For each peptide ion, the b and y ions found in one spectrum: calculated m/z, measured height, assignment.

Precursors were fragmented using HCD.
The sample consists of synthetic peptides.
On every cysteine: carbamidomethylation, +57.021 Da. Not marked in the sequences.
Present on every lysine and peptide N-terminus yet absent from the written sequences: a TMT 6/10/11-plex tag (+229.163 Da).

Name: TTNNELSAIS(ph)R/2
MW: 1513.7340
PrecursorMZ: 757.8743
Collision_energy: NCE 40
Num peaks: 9
175.119 669 y1
331.218 529 b1
432.266 220 b2
546.308 370 b3
660.351 729 b4
789.394 999 b5
902.478 370 b6
989.510 290 b7
1060.547 180 b8

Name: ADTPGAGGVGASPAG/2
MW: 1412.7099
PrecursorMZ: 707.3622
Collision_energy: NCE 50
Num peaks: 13
147.076 60 y2
244.129 480 y3
301.207 180 b1
331.161 40 y4
416.234 999 b2
517.282 430 b3
614.335 20 b4
671.356 320 b5
742.393 100 b6
799.415 120 b7
856.436 280 b8
955.505 10 b9
1012.526 20 b10

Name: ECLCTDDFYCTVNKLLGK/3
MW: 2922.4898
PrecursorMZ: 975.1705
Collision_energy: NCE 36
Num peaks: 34
359.213 480 b1
376.276 460 y1
433.297 899 y2
508.865 170 y5 2+
519.243 440 b2
546.381 699 y3
565.887 420 y6 2+
615.421 180 y7 2+
632.328 420 b3
659.465 589 y4
665.945 210 y8 2+
745.960 220 y9 2+
792.358 340 b4
827.492 150 y10 2+
893.406 90 b5
901.026 450 y11 2+
958.539 320 y12 2+
1008.433 549 b6
1016.053 90 y13 2+
1066.577 100 y14 2+
1123.460 999 b7
1130.766 410 y6
1133.023 370 b14 2+
1146.592 170 y15 2+
1189.565 310 b15 2+
1203.134 110 y16 2+
1246.107 200 b16 2+
1270.528 390 b8
1274.618 110 b17 2+
1283.149 140 y17 2+
1433.591 200 b9
1490.913 100 y9
1593.622 50 b10
1653.976 60 y10

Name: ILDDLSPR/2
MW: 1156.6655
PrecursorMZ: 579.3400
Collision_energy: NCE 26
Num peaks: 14
175.119 80 y1
272.172 60 y2
343.254 110 b1
359.204 30 y3
456.338 40 b2
472.288 989 y4
571.365 410 b3
587.315 380 y5
686.392 999 b4
702.342 40 y6
799.476 80 b5
815.426 110 y7
886.508 200 b6
983.561 30 b7

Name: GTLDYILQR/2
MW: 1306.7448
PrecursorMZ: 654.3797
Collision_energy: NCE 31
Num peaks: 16
175.119 330 y1
287.192 60 b1
303.178 40 y2
388.239 70 b2
416.262 40 y3
501.323 50 b3
529.346 30 y4
616.350 999 b4
692.409 969 y5
779.414 500 b5
807.436 80 y6
892.498 490 b6
920.520 70 y7
1005.582 250 b7
1021.568 60 y8
1133.640 140 b8